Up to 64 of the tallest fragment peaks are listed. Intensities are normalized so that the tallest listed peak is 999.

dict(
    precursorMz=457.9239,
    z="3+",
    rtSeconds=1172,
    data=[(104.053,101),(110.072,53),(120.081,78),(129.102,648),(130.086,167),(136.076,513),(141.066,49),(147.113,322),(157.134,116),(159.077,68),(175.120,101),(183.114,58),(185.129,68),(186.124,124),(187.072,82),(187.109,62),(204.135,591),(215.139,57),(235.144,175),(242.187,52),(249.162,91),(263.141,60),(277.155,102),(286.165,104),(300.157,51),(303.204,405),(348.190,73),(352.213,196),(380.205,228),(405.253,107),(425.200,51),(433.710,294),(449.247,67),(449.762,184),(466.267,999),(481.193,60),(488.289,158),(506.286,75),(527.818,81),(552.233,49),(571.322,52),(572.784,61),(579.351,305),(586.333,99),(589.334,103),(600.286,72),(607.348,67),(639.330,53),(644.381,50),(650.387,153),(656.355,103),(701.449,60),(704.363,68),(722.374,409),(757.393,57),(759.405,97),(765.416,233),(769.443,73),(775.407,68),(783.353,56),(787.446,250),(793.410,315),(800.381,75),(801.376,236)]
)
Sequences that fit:
#1 KIYTTDAIYVGK (confidence 99%)
Calculated monoisotopic mass: 1370.7446 Da
Precursor error: +3.9 ppm
Explained intensity: 68%
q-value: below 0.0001
Protein's organism: Methanococcus maripaludis
Ion assignments: 147.113 = y1 | 204.135 = y2 | 303.204 = y3 | 466.267 = y4 | 579.351 = y5 | 650.387 = y6 | 765.416 = y7 | 242.187 = b2 | 405.253 = b3 | 607.348 = b5 | 722.374 = b6 | 793.410 = b7 | 129.102 = y1-H2O | 130.086 = y1-NH3 | 186.124 = y2-H2O | 187.109 = y2-NH3 | 488.289 = b4-H2O | 589.334 = b5-H2O | 704.363 = b6-H2O | 775.407 = b7-H2O | 157.134 = int. AI-CO | 159.077 = int. DA-CO | 185.129 = int. AI | 187.072 = int. DA | 235.144 = int. YV-CO | 249.162 = int. IY-CO | 263.141 = int. YV | 277.155 = int. IY | 300.157 = int. DAI | 348.190 = int. AIY | 481.193 = int. YTTD | 136.076 = immonium Y

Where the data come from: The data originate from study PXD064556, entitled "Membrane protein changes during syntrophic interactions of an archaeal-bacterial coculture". The study covers Nitratidesulfovibrio vulgaris str. Hildenborough and Methanococcus maripaludis S2. The proteins underwent trypsin digestion. Acquired on Orbitrap Exploris 480 with HCD.